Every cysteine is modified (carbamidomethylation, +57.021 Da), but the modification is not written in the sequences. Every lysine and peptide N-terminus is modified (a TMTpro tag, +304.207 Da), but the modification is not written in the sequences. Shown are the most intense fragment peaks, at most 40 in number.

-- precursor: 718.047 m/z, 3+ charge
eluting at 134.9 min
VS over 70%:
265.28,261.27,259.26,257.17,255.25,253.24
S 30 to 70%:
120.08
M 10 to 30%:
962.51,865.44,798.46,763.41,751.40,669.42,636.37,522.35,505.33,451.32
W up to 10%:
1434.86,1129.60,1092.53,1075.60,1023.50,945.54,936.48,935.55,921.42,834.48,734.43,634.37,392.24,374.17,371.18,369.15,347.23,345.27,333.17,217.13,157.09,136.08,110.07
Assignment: SLMDNASSPFEFAK
Match confidence: very strong, 99%
Modifications: only the fixed ones
Monoisotopic mass: 2151.1167 Da
Matched intensity: 22%
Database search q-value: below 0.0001
Observed mass: 2151.119 Da
Order taken from the database: S8-P9
Explained peaks: [(120.08, "F immonium"), (392.24, "b1"), (451.32, "y1"), (505.33, "b2"), (522.35, "y2"), (636.37, "b3"), (669.42, "y3"), (751.40, "b4"), (798.46, "y4"), (865.44, "b5"), (936.48, "b6"), (945.54, "y5"), (1023.50, "b7"), (1092.53, "b8-H2O"), (1129.60, "y7")]

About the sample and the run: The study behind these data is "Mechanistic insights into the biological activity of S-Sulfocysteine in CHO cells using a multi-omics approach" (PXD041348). The sample was prepared from Cricetulus griseus. Conditions of this sample: run type: fraction series; strain: CHO-K1 GS; material: cells; extract: tryptic peptides, high pH reversed-phase fraction; fraction: fraction 3. The proteins were cleaved with trypsin. Analysis was carried out on timsTOF Pro.